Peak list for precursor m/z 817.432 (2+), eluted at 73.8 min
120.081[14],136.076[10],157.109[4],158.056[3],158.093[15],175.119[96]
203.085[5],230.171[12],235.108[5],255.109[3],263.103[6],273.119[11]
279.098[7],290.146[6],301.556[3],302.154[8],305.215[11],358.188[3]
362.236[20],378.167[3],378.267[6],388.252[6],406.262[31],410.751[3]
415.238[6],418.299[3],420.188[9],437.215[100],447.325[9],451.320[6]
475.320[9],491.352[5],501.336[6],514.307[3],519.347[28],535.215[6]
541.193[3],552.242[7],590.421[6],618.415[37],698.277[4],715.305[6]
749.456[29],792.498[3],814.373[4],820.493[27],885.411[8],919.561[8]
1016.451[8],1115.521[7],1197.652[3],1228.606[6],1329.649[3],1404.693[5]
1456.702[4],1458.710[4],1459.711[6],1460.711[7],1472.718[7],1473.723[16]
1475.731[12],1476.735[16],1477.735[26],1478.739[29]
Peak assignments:
imm F	120.081
imm Y	136.076
y1-H2O	157.109
y1-NH3	158.093
y1	175.119
int MA	203.085
int DF-CO	235.108
int DF	263.103
y2-NH3	273.119
int YD	279.098
y2	290.146
int VMA	302.154
whole tag	305.215
int VYD	378.167
a1	378.267
b1	406.262
int LVMA	415.238
y3-NH3	420.188
y3	437.215
a2	491.352
b2-H2O	501.336
b2	519.347
y4-NH3	535.215
int YDFD	541.193
y4	552.242
a3	590.421
b3	618.415
y5-NH3	698.277
y5	715.305
b4	749.456
a5	792.498
y6	814.373
b5	820.493
y7	885.411
b6	919.561
y8	1016.451
y9	1115.521
b8	1197.652
y10	1228.606
Candidate: [TMTpro]-TLVMAVYDFDR
Est. probability: 99%
Lower-ranked matches: n/a
Modified residues: a TMTpro tag on the N-terminus
Molecular formula: C68[13C]7H117N15[15N]2O21S
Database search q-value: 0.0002
Protein's organism: Rattus norvegicus
Observed mass: 1632.849 Da
Stretches of unproven order: none

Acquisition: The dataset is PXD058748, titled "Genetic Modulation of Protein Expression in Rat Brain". The sample was sourced from Rattus norvegicus. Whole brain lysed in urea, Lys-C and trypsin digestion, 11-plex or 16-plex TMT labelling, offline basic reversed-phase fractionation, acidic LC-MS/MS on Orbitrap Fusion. Experimental condition: material: whole brain. The digesting enzyme was trypsin. Instrument: Orbitrap Fusion; fragmentation: HCD.